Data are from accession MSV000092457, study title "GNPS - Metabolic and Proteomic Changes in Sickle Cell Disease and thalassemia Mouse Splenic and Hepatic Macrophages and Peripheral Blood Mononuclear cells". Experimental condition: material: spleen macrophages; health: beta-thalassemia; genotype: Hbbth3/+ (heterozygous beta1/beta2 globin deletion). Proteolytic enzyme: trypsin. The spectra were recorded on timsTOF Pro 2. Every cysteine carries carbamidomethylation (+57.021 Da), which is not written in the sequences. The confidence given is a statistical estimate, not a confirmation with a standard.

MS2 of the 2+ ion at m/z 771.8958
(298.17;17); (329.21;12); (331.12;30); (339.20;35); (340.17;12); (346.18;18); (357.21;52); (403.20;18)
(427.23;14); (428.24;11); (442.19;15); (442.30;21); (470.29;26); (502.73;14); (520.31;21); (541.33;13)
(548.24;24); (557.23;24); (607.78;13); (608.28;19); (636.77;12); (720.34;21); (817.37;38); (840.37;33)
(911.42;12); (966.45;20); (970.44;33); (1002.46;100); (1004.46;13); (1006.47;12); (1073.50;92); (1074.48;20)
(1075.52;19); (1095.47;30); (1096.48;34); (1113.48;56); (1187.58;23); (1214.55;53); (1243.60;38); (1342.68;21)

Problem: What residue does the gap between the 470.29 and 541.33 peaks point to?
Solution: The interval measures 71.04 and matches alanine (A), residue mass 71.04.

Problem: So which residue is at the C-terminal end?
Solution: The residue is arginine (R).

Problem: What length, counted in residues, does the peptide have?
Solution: The peptide is 15 residues long.

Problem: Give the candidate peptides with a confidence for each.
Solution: SLVGIAGQDLNEGNR
Confidence in the match: 0.99

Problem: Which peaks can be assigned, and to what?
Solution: y9 at 1002.46, y10 at 1073.50, b4 at 357.21, y12 at 1243.60, y7 at 817.37, b4-H2O at 339.20, b5 at 470.29, y13 at 1342.68, a5 at 442.30, y3 at 346.18, b6 at 541.33

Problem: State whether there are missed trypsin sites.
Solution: There are none.

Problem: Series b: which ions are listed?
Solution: b4, b5 and b6.

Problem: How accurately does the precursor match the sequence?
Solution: The expected m/z is 771.8972, making the error -1.8 ppm.